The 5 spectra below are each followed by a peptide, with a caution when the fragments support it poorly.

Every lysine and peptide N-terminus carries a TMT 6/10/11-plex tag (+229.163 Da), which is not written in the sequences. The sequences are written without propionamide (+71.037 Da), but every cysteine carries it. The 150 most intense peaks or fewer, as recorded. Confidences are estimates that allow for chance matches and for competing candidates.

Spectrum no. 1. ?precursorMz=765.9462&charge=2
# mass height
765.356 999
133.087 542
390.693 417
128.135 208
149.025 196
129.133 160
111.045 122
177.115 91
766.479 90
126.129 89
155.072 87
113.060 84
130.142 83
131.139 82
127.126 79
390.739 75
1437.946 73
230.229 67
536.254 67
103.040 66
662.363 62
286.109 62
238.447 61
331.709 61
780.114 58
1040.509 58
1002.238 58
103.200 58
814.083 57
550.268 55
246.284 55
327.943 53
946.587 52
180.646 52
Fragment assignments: nothing assigned
Proposed sequence: unidentified

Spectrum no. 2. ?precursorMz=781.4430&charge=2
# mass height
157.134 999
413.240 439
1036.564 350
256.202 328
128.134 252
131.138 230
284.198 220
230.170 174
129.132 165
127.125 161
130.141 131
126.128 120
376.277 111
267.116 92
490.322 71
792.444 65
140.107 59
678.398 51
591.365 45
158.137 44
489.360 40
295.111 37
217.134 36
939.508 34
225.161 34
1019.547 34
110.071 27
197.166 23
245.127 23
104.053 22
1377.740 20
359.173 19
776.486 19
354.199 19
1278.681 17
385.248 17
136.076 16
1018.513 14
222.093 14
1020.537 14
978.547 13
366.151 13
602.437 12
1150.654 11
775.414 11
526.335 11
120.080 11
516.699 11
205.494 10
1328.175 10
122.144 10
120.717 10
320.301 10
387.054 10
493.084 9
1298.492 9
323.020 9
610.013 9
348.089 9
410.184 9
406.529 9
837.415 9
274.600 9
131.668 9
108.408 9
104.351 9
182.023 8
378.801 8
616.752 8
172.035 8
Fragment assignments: nothing assigned
Proposed sequence: none found

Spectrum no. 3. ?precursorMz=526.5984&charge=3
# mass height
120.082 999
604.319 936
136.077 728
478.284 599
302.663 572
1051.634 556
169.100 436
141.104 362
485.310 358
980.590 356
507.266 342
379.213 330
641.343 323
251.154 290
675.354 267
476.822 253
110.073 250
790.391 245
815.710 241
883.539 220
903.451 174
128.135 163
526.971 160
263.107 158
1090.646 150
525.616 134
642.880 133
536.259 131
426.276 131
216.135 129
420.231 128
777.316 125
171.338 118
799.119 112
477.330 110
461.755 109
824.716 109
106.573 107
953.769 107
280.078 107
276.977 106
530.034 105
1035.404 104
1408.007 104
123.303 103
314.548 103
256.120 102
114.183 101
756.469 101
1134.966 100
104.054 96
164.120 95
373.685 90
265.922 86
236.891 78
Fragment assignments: nothing assigned
Proposed sequence: none found

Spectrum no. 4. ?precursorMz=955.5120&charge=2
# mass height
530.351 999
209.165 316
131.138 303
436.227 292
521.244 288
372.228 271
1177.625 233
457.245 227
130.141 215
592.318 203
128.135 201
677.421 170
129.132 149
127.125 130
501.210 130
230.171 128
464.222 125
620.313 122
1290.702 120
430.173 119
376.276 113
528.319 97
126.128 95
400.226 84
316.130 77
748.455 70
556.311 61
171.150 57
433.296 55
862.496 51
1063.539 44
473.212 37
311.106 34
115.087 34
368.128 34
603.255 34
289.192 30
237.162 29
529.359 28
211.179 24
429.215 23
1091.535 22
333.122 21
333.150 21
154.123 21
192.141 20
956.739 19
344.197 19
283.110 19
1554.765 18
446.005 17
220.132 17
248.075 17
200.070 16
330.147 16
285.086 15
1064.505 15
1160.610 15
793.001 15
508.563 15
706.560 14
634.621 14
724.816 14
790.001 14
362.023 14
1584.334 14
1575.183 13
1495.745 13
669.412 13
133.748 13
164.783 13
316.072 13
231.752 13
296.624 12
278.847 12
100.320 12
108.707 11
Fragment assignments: nothing assigned
Proposed sequence: unidentified

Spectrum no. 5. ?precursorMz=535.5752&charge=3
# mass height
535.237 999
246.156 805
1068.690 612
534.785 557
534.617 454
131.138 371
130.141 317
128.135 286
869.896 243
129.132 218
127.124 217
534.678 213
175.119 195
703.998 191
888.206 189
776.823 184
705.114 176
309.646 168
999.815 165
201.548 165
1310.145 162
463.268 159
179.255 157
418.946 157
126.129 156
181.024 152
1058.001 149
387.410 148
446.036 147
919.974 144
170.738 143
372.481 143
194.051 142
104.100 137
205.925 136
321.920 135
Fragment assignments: nothing assigned
Proposed sequence: no peptide assigned

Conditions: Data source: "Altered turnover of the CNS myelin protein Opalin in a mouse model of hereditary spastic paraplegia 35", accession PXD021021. Origin (species): Mus musculus. Peptides were generated by digestion with trypsin. Analysis was carried out on LTQ Orbitrap Velos. Charge deconvolution was applied to those fragments whose charge was readable.